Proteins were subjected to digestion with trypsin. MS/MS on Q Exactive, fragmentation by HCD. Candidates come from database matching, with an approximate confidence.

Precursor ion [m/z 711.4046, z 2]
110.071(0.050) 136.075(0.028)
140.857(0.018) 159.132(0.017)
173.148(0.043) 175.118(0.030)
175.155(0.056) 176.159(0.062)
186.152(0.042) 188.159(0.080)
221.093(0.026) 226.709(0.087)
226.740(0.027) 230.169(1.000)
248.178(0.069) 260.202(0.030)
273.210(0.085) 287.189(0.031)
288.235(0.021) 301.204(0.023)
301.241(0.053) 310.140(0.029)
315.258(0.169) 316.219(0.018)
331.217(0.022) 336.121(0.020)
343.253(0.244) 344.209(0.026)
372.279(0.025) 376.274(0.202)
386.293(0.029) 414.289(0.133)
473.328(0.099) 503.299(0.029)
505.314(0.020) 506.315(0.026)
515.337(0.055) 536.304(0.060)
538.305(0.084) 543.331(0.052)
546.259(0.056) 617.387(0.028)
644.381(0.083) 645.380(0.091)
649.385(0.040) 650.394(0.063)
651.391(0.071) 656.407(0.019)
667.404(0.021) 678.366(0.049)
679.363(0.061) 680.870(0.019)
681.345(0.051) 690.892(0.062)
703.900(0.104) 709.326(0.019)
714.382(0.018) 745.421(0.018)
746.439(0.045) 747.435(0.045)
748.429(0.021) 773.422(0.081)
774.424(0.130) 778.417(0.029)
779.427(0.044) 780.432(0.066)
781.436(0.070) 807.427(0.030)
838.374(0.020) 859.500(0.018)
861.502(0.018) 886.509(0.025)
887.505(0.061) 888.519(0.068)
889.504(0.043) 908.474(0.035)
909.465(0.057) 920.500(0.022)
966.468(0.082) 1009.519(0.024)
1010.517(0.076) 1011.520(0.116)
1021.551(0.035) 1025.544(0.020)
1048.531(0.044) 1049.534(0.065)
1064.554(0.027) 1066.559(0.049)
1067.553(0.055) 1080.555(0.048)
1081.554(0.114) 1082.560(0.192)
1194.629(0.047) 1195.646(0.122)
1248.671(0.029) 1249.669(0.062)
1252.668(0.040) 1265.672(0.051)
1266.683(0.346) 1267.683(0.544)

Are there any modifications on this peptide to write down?
Yes, it has a TMT 6/10/11-plex tag on the N-terminus, carbamidomethylation on C7 and a TMT 6/10/11-plex tag on K8.

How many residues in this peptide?
8 amino acid residues.

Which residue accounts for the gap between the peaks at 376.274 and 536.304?
It works out to 160.030, which fits cysteine (C) with carbamidomethylation (residue mass 160.031).

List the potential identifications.
[TMT6plex]-LATEELC[Carbamidomethyl]K[TMT6plex]
Confidence: 99%

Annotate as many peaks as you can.
* 376.274 = y1+
* 536.304 = y2+
* 649.385 = y3+
* 343.253 = b1+
* 414.289 = b2+
* 515.337 = b3+
* 644.381 = b4+
* 773.422 = b5+
* 886.509 = b6+
* 315.258 = a1+
* 386.293 = a2+
* 745.421 = a5+
* 230.169 = tag ion

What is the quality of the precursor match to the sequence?
The calculated m/z comes out at 711.4073, for an error of -3.9 ppm.

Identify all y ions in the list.
y1, y2 and y3.